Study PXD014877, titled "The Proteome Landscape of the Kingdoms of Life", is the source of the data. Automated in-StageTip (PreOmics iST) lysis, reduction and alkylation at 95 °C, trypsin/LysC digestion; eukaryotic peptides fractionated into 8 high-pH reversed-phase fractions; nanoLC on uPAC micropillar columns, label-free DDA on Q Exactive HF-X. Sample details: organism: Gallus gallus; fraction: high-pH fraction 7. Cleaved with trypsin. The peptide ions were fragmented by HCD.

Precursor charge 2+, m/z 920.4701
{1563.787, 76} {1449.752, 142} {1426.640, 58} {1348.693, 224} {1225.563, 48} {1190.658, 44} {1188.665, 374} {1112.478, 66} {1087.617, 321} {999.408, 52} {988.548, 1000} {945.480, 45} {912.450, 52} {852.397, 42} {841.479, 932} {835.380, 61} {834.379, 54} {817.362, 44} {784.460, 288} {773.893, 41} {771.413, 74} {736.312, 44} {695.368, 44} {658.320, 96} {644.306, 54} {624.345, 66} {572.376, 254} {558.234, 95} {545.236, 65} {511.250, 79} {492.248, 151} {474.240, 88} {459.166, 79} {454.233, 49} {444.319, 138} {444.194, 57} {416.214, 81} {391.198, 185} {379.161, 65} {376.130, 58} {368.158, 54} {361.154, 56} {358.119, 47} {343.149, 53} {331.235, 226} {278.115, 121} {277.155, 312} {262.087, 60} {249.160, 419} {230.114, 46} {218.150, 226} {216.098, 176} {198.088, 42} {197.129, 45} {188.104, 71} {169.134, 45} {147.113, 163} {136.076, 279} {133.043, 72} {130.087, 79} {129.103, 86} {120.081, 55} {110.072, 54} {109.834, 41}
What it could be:
1) LYNTC[+57.0215]TVFGPDGAILAK (high, 99%)
Chemical formula: C83H130N20O25S
Theoretical neutral mass: 1838.9237 Da
Share of listed intensity explained: 80%
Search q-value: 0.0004
Source protein: omega-amidase (NIT2, A0A8V0XVD3)
Species: Gallus gallus
Observed mass: 1838.926 Da
Order taken from the database: L1-Y2, P10-D11, G12-A13
Fragment assignments: y10 = 988.548, y9 = 841.479, a2 = 249.160, y12 = 1188.665, y11 = 1087.617, b2 = 277.155, y8 = 784.460, imm(Y) = 136.076, y6 = 572.376, y2 = 218.150, y3 = 331.235, y13 = 1348.693, b3 = 391.198, internal-NT = 216.098, y1 = 147.113, b4 = 492.248, y14 = 1449.752, y4 = 444.319, internal-YN = 278.115, b4-H2O = 474.240, y1-H2O = 129.103, y1-NH3 = 130.087, y15 = 1563.787, imm(C(cam)) = 133.043, internal-NT-CO = 188.104, internal-YNT = 379.161, internal-TC[+57.0215] = 262.087, internal-NTC[+57.0215] = 376.130, internal-C[+57.0215]TV = 361.154, imm(F) = 120.081, b7-H2O = 834.379, internal-PDGAI = 454.233, internal-NTC[+57.0215]-H2O = 358.119, internal-NT-H2O = 198.088, b7 = 852.397